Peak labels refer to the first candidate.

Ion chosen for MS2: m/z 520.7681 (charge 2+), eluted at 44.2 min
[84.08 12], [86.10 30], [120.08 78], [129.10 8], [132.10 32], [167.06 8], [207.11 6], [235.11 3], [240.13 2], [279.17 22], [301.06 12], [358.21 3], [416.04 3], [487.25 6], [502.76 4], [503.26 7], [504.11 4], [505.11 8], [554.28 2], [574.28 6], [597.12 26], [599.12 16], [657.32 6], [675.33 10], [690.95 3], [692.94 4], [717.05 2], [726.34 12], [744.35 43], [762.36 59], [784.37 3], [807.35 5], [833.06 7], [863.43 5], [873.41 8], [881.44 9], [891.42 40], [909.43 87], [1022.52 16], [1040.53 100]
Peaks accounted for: 1040.53 is prec, 909.43 is b8, 120.08 is immonium F, 762.36 is b7, 744.35 is b7-H2O, 891.42 is b8-H2O, 132.10 is y1, 86.10 is immonium L/I, 279.17 is y2, 84.08 is immonium K-NH3, 675.33 is b6, 881.44 is a8, 207.11 is internal-SF-CO, 487.25 is b4, 657.32 is b6-H2O, 574.28 is b5, 358.21 is b3, 784.37 is y7, 235.11 is internal-SF, 240.13 is b2-NH3, 554.28 is y5
Best hit: KQTESTSFL, 0.99
Modifications: none | Chemical formula: C45H73N11O17 | Calculated mass: 1039.5186 Da | Bonds covered: 7 of 8 | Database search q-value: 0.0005 | Observed mass: 1039.522 Da

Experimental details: Sample organism: Homo sapiens. Sample conditions: run type: fraction series; strain: SK-N-MC expressing HLA-A*02:01; material: cells; health: Ewing sarcoma; treatment: untreated; extract: HLA class I peptides (bb7.2 immunoprecipitation); fraction: 8. No protease digestion was performed before the peptides were measured. These spectra were measured on Orbitrap Fusion.